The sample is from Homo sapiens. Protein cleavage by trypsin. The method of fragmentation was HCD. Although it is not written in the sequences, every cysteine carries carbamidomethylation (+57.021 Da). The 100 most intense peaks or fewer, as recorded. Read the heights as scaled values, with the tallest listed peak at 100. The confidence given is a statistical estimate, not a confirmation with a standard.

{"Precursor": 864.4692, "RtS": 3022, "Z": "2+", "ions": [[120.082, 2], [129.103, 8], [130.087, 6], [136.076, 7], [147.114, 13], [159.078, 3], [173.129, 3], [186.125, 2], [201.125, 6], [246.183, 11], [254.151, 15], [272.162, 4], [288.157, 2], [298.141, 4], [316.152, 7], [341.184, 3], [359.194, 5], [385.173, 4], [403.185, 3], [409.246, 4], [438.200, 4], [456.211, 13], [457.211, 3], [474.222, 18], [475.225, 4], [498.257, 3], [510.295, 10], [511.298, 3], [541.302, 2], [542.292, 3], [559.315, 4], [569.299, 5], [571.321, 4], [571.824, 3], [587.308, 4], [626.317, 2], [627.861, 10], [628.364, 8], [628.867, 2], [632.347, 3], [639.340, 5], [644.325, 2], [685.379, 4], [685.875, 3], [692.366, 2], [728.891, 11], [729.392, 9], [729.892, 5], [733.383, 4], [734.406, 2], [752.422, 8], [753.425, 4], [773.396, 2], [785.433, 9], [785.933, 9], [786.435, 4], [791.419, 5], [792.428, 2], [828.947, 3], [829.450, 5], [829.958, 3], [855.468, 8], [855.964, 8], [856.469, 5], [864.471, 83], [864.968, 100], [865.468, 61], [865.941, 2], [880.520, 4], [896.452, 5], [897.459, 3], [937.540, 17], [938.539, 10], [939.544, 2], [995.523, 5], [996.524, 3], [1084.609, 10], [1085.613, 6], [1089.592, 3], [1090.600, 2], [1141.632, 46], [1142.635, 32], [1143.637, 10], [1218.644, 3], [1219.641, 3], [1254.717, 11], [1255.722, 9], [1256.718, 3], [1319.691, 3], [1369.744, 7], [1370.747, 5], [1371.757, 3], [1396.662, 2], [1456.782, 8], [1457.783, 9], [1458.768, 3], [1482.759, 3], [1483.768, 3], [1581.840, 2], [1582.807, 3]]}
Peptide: ASLSDIGFGKLETYVK
Confidence: 0.99
PTMs: none; Elemental formula: C79H126N18O25; Theoretical neutral mass: 1726.9142 Da; Mass error: +5.6 ppm; Bond coverage: 15 of 15; Precursor neutral mass: 1726.924 Da
What each peak is: immonium F at 120.082, y1-18 at 129.103, y1-17 at 130.087, immonium Y at 136.076, y1 at 147.114, b2 at 159.078, internal SL-28 at 173.129, internal GK at 186.125, internal SL at 201.125, y2 at 246.183, b3-18 at 254.151, b3 at 272.162, internal SLS at 288.157, internal LSD-18 at 298.141, internal LSD at 316.152, b4-18 at 341.184, b4 at 359.194, internal SLSD at 403.185, y3 at 409.246, b5-18 at 456.211, b5-18 13C at 457.211, b5 at 474.222, b5 13C at 475.225, y4 at 510.295, y4 13C at 511.298, a6 at 559.315, b6-18 at 569.299, y10^2 at 571.321, y10^2 13C at 571.824, b6 at 587.308, b7-18 at 626.317, y11^2 at 627.861, y11^2 13C at 628.364, y11^2 13C2 at 628.867, y5 at 639.340, b7 at 644.325, y12^2 at 685.379, y12^2 13C at 685.875, y13^2 at 728.891, y13^2 13C at 729.392, y13^2 13C2 at 729.892, y6-18 at 734.406, y6 at 752.422, y6 13C at 753.425, y14^2 at 785.433, y14^2 13C at 785.933, y14^2 13C2 at 786.435, b15^2 at 791.419, y15^2 at 828.947, y15^2 13C at 829.450, y15^2 13C2 at 829.958, p-18^2 at 855.468, p-18^2 13C at 855.964, p-18^2 13C2 at 856.469, p^2 at 864.471, p^2 13C at 864.968, p^2 13C2 at 865.468, y7 at 880.520, y8 at 937.540, y8 13C at 938.539, y8 13C2 at 939.544, y9 at 1084.609, y9 13C at 1085.613, b11 at 1089.592, b11 13C at 1090.600, y10 at 1141.632, y10 13C at 1142.635, y10 13C2 at 1143.637, b12 at 1218.644, b12 13C at 1219.641, y11 at 1254.717, y11 13C at 1255.722, y11 13C2 at 1256.718, b13 at 1319.691, y12 at 1369.744, y12 13C at 1370.747, y12 13C2 at 1371.757, y13 at 1456.782, y13 13C at 1457.783, b14 at 1482.759, b14 13C at 1483.768